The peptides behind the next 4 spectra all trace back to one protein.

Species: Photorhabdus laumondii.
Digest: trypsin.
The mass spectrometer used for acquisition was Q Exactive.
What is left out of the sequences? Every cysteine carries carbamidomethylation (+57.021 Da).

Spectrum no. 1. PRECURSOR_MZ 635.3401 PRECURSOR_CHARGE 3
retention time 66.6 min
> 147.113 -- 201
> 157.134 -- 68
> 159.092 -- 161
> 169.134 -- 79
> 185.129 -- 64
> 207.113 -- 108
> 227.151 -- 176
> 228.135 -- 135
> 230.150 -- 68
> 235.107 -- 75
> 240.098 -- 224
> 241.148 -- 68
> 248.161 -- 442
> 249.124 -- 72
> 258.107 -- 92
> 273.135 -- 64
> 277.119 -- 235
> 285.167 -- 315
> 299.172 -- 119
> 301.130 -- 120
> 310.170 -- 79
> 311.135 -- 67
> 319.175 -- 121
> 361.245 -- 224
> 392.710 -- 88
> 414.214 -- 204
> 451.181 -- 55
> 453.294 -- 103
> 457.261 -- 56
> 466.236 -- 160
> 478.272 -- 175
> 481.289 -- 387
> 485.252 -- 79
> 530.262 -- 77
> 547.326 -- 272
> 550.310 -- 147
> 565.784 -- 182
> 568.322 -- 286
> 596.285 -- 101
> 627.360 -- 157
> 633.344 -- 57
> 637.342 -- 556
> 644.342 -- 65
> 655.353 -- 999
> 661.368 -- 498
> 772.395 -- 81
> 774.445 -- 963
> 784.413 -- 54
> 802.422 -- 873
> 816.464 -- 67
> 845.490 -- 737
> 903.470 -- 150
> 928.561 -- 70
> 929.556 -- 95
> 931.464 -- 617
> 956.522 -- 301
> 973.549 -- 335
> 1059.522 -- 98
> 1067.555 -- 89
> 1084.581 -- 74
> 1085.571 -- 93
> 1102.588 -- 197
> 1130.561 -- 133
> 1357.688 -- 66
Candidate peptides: {"RQPVSSFEQALNWLTK": "almost certain, 99%"}
Peak assignments:
- y1, 147.113
- AL-CO internal, 157.134
- imm. W, 159.092
- AL internal, 185.129
- SF-CO internal, 207.113
- LN internal, 228.135
- y2-H2O, 230.150
- SF internal, 235.107
- EQ-H2O internal, 240.098
- b4++, 241.148
- y2, 248.161
- FE-CO internal, 249.124
- EQ internal, 258.107
- NW-CO internal, 273.135
- FE internal, 277.119
- b2, 285.167
- ALN internal, 299.172
- NW internal, 301.130
- b6-H2O++, 319.175
- y3, 361.245
- b7-H2O++, 392.710
- LNW internal, 414.214
- SSFE internal, 451.181
- a4, 453.294
- b8++, 466.236
- y8-H2O++, 478.272
- b4, 481.289
- ALNW internal, 485.252
- b9++, 530.262
- y4, 547.326
- b5-H2O, 550.310
- b10++, 565.784
- b5, 568.322
- a6, 627.360
- b6-H2O, 637.342
- y5-NH3, 644.342
- b6, 655.353
- y5, 661.368
- b13++, 772.395
- y6, 774.445
- b7-H2O, 784.413
- b7, 802.422
- y7, 845.490
- a8, 903.470
- b8, 931.464
- y8-NH3, 956.522
- y8, 973.549
- b9, 1059.522
- y9-H2O, 1084.581
- y9-NH3, 1085.571
- y9, 1102.588
- b10, 1130.561
- b12, 1357.688

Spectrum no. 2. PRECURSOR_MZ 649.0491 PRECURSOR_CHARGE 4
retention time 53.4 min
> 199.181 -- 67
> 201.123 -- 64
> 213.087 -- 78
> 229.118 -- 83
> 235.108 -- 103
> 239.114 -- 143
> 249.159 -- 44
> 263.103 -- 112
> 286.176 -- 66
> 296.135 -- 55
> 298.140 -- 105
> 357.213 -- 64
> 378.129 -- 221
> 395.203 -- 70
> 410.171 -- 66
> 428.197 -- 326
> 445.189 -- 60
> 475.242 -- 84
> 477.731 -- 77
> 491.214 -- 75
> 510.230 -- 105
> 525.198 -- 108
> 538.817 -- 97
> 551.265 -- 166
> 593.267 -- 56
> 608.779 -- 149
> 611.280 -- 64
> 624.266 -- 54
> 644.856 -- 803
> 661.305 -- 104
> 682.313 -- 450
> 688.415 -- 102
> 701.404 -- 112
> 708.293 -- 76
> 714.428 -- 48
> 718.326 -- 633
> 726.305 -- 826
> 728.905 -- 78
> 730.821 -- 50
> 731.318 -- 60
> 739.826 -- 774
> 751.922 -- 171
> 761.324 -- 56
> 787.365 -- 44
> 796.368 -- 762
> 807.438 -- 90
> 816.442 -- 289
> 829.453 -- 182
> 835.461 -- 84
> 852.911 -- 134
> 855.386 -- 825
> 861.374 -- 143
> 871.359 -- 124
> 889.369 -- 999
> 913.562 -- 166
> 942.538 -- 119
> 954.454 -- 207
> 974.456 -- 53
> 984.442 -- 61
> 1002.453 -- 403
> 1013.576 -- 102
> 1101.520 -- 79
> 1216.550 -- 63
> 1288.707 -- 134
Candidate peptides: {"THGVDTDYLLDFDFVHGGEYHR": "almost certain, 99%"}
Peak assignments:
- LD-CO internal, 201.123
- LD internal, 229.118
- DF-CO internal, 235.108
- b2, 239.114
- DF internal, 263.103
- b3, 296.135
- DFD internal, 378.129
- b4, 395.203
- FDF internal, 410.171
- y7++, 428.197
- b8++, 445.189
- y3, 475.242
- y8++, 477.731
- LDFD internal, 491.214
- b5, 510.230
- DFDF internal, 525.198
- y9++, 551.265
- b6-H2O, 593.267
- y10++, 608.779
- b6, 611.280
- y5, 661.305
- y11++, 682.313
- b7-H2O, 708.293
- y6, 718.326
- b7, 726.305
- y12-H2O++, 730.821
- y12-NH3++, 731.318
- y12++, 739.826
- y13-H2O++, 787.365
- y13++, 796.368
- y14++, 852.911
- y7, 855.386
- a8, 861.374
- b8-H2O, 871.359
- b8, 889.369
- y8, 954.454
- a9, 974.456
- b9-H2O, 984.442
- b9, 1002.453
- y9, 1101.520
- y10, 1216.550
Looks chimeric with: TALAIDAIINQR, 2+, precursor 649.88. Ions: b3 286.176, b4 357.213, y6 714.428, y7 829.453, y8 942.538, y9 1013.576

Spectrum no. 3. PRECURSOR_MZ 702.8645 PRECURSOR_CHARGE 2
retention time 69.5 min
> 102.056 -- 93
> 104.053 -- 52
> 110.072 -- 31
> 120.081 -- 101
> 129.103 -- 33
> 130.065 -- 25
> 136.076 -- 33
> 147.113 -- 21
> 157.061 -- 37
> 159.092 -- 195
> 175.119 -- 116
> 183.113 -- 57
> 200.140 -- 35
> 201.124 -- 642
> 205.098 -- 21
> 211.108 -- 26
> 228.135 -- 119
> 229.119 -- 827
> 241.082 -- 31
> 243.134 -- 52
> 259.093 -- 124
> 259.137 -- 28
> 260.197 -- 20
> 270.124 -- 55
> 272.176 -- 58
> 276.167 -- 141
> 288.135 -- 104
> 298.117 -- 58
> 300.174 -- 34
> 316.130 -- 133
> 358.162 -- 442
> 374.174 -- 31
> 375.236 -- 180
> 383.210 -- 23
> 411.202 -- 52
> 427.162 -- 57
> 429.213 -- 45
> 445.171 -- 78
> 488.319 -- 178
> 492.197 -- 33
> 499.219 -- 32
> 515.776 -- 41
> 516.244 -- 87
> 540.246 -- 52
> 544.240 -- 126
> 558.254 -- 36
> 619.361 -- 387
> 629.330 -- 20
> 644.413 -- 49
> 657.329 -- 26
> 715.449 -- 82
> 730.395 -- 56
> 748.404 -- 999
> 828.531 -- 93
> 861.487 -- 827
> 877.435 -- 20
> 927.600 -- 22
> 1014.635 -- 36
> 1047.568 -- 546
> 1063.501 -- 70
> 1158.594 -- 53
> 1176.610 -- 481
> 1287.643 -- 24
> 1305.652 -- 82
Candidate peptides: {"VEEWIEMLVTR": "almost certain, 99%"}
Peak assignments:
- imm. E, 102.056
- imm. M, 104.053
- imm. W, 159.092
- y1, 175.119
- a2, 201.124
- b2-H2O, 211.108
- b2, 229.119
- EE-H2O internal, 241.082
- IE internal, 243.134
- EE internal, 259.093
- y2-NH3, 259.137
- WI-CO internal, 272.176
- y2, 276.167
- EW-CO internal, 288.135
- EW-H2O internal, 298.117
- WI internal, 300.174
- EW internal, 316.130
- b3, 358.162
- IEM internal, 374.174
- y3, 375.236
- EWI-H2O internal, 411.202
- EEW-H2O internal, 427.162
- EWI internal, 429.213
- EEW internal, 445.171
- y4, 488.319
- y8-NH3++, 515.776
- a4, 516.244
- b4, 544.240
- EEWI internal, 558.254
- y5, 619.361
- a5, 629.330
- b5, 657.329
- y6-H2O, 730.395
- y6, 748.404
- y7, 861.487
- y8, 1047.568
- y9-H2O, 1158.594
- y9, 1176.610
- y10-H2O, 1287.643
- y10, 1305.652

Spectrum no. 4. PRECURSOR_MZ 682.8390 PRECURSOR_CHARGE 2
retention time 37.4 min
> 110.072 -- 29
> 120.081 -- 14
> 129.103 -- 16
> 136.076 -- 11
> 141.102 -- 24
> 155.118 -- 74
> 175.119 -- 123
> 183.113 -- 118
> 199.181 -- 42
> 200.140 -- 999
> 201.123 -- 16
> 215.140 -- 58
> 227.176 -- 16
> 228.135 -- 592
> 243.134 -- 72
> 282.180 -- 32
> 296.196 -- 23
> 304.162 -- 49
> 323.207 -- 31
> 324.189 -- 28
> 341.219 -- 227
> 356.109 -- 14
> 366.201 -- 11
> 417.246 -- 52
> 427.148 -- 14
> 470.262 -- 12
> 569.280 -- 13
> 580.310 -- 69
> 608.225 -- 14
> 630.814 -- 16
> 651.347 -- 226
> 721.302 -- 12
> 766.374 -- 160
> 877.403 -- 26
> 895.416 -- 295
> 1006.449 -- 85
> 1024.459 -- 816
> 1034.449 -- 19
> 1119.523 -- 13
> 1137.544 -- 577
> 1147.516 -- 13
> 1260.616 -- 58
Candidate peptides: {"NLIEEDAYIER": "almost certain, 99%"}
Peak assignments:
- imm. Y, 136.076
- y1, 175.119
- LI-CO internal, 199.181
- a2, 200.140
- IE-CO internal, 215.140
- LI internal, 227.176
- b2, 228.135
- IE internal, 243.134
- y2, 304.162
- b3-H2O, 323.207
- b3-NH3, 324.189
- b3, 341.219
- y3, 417.246
- b4, 470.262
- y9++, 569.280
- y4, 580.310
- y5, 651.347
- y6, 766.374
- y7-H2O, 877.403
- y7, 895.416
- y8-H2O, 1006.449
- y8, 1024.459
- y9-H2O, 1119.523
- y9, 1137.544

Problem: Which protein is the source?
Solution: DNA gyrase subunit B (gyrB, A0A6L9JNQ7).

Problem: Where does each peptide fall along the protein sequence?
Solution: VEEWIEMLVTR (626-636), THGVDTDYLLDFDFVHGGEYHR (668-689), NLIEEDAYIER (699-709), RQPVSSFEQALNWLTK (713-728).

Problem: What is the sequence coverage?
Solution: The peptides include 60 of the 804 residues of the protein (7%).